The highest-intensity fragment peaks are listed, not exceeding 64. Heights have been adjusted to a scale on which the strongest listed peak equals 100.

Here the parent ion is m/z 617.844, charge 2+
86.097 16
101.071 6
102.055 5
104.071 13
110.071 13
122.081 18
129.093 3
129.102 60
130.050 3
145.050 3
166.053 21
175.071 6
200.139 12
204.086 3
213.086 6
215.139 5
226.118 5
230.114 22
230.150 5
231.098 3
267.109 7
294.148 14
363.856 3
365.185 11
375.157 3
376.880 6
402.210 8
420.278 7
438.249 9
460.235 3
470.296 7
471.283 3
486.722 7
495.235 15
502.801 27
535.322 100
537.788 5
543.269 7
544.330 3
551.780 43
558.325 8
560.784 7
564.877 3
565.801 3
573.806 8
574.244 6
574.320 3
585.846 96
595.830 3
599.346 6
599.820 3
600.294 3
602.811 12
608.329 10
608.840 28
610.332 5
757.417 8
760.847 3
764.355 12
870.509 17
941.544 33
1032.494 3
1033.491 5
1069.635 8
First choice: TEIREKLAKM[Oxidation]
Confidence in the match: confident
Competing matches: -
Bond coverage: 5 of 9
Neutral mass: 1233.673 Da
Order not shown by the fragments: T1-E2, I3-K6
Explained peaks: 86.10: L/I immonium, 102.06: E immonium, 166.05: y1, 213.09: b2-H2O, 230.15: y2-CH4SO, 231.10: b2, 294.15: y2, 365.19: y3, 502.80: y8(2+), 535.32: b9(2+), 585.85: precursor-CH4SO(2+), 608.84: precursor-H2O(2+), 757.42: b6, 870.51: b7, 941.54: b8, 1069.64: b9

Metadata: Sample species: Homo sapiens. Sample details: strain: HMy2.C1R transfected with HLA-B*40:02; material: B lymphoblastoid cells; extract: HLA class I-bound peptides (W6/32 immunoaffinity, acid elution). Measurement was carried out with no protease digestion. MS2 spectra: HCD, acquired on Q Exactive.